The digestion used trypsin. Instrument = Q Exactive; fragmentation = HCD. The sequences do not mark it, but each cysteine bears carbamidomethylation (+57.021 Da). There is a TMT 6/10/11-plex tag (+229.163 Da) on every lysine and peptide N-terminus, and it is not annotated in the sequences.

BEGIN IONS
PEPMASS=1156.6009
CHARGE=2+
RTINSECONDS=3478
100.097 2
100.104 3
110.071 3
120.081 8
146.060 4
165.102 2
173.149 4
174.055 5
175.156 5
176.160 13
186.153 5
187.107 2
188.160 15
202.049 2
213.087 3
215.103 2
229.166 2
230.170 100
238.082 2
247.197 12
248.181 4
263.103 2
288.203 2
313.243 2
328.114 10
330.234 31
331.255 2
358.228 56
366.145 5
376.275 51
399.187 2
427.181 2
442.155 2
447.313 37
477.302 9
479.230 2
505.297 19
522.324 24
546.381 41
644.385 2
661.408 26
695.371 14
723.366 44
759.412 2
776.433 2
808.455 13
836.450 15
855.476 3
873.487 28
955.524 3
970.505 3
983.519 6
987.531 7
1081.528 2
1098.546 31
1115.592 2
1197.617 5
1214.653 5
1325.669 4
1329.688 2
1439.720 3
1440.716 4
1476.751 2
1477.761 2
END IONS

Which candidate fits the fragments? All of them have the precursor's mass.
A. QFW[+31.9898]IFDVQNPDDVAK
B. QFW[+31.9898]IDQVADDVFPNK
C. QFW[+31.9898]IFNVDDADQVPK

A = QFW[+31.9898]IFDVQNPDDVAK.

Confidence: 90%
Ion assignments: 230.170 cleaved tag | 358.228 b1+ | 376.275 y1+ | 723.366 b3+ | 546.381 y3+ | 447.313 y2+ | 330.234 a1+ | 1098.546 b6+ | 873.487 y6+ | 661.408 y4+ | 505.297 b2+ | 836.450 b4+ | 695.371 a3+ | 808.455 a4+ | 328.114 internal PDD | 477.302 a2+ | 120.081 immonium F | 987.531 y7+ | 983.519 b5+ | 1214.653 y9+ | 1197.617 b7+ | 366.145 internal FW[+31.9898] | 1440.716 b9+ M+1 | 1325.669 b8+ | 955.524 a5+ | 855.476 y6-H2O+ | 1439.720 b9+ | 970.505 y7-NH3+ | 213.087 internal PD | 187.107 internal DV-CO | 442.155 internal NPDD | 1329.688 y10+ | 759.412 y5-NH3+ | 1081.528 b6-NH3+ | 776.433 y5+ | 1477.761 y11+ M+1 | 427.181 internal PDDV | 263.103 internal FD | 479.230 internal FW[+31.9898]I | 1115.592 y8+ | 1476.751 y11+ | 215.103 internal DV | 644.385 y4-NH3+